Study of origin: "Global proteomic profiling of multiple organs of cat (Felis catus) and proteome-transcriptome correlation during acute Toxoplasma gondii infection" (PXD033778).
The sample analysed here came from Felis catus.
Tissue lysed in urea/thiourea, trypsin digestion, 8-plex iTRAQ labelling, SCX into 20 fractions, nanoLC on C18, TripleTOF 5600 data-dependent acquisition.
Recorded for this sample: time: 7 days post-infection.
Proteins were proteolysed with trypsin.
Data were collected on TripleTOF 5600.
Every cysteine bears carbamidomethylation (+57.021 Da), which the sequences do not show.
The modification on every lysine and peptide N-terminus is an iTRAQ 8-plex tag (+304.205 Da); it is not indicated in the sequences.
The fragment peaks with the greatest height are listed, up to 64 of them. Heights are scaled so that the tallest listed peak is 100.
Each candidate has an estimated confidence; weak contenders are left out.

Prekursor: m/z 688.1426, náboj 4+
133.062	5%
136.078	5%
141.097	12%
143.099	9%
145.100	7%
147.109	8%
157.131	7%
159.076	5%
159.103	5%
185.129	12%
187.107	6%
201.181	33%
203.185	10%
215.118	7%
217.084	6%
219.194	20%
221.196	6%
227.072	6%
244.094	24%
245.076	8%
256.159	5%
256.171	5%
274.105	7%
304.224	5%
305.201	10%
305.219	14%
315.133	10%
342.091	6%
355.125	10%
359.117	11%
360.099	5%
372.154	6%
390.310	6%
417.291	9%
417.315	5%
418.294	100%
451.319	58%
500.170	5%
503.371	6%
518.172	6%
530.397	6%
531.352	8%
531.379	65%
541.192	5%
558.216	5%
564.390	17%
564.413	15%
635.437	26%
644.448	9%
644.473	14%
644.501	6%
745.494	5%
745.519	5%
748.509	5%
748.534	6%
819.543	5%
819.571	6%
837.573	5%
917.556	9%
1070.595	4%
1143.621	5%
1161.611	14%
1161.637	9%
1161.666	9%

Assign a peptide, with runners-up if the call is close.
IIITGDEDVDQDQALALAIK, probability 0.99

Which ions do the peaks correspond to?
418.294: b1, 531.379: b2, 451.319: y1, 635.437: y3, 244.094: internal DQ, 564.413: y2, 644.473: b3, 185.129: internal AL, 315.133: internal DQA, 917.556: b6, 1161.637: b8, 274.105: internal TGD, 390.310: a1, 748.534: y4, 819.571: y5, 372.154: internal QDQ, 159.076: internal TG, 745.519: b4, 1143.621: b8-H2O

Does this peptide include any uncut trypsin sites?
No, none.